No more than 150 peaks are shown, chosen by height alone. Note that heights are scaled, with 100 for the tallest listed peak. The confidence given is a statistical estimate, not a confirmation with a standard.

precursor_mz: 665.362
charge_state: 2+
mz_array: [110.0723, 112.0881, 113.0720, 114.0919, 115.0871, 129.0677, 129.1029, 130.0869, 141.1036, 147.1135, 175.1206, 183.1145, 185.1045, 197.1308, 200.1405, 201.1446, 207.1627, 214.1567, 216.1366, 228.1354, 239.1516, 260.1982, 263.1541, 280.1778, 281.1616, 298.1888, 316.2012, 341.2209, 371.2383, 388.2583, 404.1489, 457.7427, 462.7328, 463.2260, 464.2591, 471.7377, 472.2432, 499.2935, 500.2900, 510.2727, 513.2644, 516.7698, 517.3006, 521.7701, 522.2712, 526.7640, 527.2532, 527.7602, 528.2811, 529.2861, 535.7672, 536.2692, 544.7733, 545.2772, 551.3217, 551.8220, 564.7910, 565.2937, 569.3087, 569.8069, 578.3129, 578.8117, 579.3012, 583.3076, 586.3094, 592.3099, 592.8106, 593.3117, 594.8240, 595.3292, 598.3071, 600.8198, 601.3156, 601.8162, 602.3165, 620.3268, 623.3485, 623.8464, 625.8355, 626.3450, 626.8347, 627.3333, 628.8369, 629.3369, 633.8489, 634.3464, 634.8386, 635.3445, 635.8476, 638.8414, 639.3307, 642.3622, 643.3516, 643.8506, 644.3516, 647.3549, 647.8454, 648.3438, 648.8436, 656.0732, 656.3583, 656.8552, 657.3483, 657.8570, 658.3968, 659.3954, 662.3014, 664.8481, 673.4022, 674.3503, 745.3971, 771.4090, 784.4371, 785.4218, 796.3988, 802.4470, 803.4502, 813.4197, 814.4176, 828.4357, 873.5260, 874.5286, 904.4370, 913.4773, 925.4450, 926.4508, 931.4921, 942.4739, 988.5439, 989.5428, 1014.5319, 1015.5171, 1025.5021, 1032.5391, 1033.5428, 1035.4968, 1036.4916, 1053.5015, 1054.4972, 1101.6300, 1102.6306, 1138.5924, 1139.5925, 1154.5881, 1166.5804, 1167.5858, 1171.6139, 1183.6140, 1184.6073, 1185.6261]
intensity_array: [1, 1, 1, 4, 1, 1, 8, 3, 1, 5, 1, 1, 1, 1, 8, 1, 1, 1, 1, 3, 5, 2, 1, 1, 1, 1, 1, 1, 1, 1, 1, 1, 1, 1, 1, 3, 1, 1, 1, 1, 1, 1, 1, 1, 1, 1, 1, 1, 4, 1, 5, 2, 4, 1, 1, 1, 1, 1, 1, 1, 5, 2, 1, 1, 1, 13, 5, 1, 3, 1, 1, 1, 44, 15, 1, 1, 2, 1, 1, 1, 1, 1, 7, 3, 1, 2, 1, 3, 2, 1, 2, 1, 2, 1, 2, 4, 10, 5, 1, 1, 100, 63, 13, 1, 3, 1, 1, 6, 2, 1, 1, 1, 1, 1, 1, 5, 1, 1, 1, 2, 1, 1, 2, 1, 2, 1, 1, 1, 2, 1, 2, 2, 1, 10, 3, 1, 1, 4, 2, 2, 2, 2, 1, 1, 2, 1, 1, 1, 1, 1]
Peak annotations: [(147.1135, "y1 +K"), (260.1982, "y2 +I"), (388.2583, "y3 +Q"), (517.3006, "y4 +E"), (673.4022, "y5 +R"), (802.4470, "y6 +E"), (931.4921, "y7 +E"), (1032.5391, "y8 +T"), (516.7698, "y8(2+)"), (594.8240, "y9(2+) +R"), (298.1888, "b2 +(ac)-VR"), (528.2811, "b4 +TE"), (813.4197, "b6 +ER"), (942.4739, "b7 +E"), (471.7377, "b7(2+)"), (535.7672, "b8(2+) +Q"), (1183.6140, "b9 +I"), (592.3099, "b9(2+)"), (129.1029, "y1-18"), (130.0869, "y1-17"), (499.2935, "y4-18"), (784.4371, "y6-18"), (785.4218, "y6-17"), (913.4773, "y7-18"), (1014.5319, "y8-18"), (1015.5171, "y8-17"), (1171.6139, "y9-17"), (586.3094, "y9-17(2+)"), (280.1778, "b2-18"), (281.1616, "b2-17"), (510.2727, "b4-18"), (796.3988, "b6-17"), (925.4450, "b7-17"), (462.7328, "b7-18(2+)"), (463.2260, "b7-17(2+)"), (1053.5015, "b8-17"), (526.7640, "b8-18(2+)"), (527.2532, "b8-17(2+)"), (1166.5804, "b9-17"), (583.3076, "b9-18(2+)"), (114.0919, "a1"), (371.2383, "a3"), (656.3583, "parent-18(2+)"), (112.0881, "R-17 immonium"), (472.2432, "b7(2+) M+1"), (529.2861, "b4 M+1"), (536.2692, "b8(2+) M+1"), (592.8106, "b9(2+) M+1"), (593.3117, "b9(2+) M+2"), (595.3292, "y9(2+) M+1"), (656.8552, "parent-18(2+) M+1"), (803.4502, "y6 M+1"), (814.4176, "b6 M+1"), (926.4508, "b7-17 M+1"), (1033.5428, "y8 M+1"), (1054.4972, "b8-17 M+1"), (1167.5858, "b9-17 M+1"), (1184.6073, "b9 M+1")]
Call: (ac)-VRTEEREQIK, 80%

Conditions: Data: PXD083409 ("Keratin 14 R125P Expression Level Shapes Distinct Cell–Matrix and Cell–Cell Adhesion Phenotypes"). The sample originates from Homo sapiens. Enzymatic digestion was performed using trypsin. The instrument in this experiment was Q Exactive HF.